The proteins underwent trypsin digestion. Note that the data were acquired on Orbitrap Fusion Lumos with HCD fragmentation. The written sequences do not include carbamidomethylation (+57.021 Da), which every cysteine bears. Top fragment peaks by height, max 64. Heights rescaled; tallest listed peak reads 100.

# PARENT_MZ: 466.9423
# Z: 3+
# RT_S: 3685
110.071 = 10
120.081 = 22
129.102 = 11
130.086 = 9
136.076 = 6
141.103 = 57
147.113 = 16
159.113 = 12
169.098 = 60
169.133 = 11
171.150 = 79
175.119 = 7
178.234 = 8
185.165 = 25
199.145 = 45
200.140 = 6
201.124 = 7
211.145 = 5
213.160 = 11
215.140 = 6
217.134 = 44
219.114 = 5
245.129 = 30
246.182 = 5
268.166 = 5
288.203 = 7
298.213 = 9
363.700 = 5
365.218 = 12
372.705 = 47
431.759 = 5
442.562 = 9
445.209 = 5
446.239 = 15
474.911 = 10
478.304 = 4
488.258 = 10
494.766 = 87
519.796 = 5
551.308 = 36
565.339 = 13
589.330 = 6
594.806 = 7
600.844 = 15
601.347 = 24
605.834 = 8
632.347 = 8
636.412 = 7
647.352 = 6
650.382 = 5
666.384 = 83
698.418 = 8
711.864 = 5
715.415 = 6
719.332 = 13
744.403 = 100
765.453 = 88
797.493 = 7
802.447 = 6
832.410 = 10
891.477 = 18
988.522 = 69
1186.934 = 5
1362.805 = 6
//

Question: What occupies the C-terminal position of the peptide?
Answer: Arginine, written R.

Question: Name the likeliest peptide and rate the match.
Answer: VVVLPFPSKEQR
Assignment confidence: 0.99

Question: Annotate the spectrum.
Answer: y6 = 744.403, y8(2+) = 494.766, a2 = 171.150, y8 = 988.522, y6(2+) = 372.705, b2 = 199.145, internal-PF-CO = 217.134, y9(2+) = 551.308, internal-PF = 245.129, internal-VL-CO = 185.165, immonium F = 120.081, y7 = 891.477, y10(2+) = 600.844, y7(2+) = 446.239, internal-VL = 213.160, b3 = 298.213, y1 = 175.119, y5 = 647.352, y6-H2O(2+) = 363.700, y11(2+) = 650.382, internal-LP = 211.145
Likely interfering peptide: LRLDSIVIQQGR (3+), giving y4 = 488.258, y5 = 601.347, b6 = 698.418, b7 = 797.493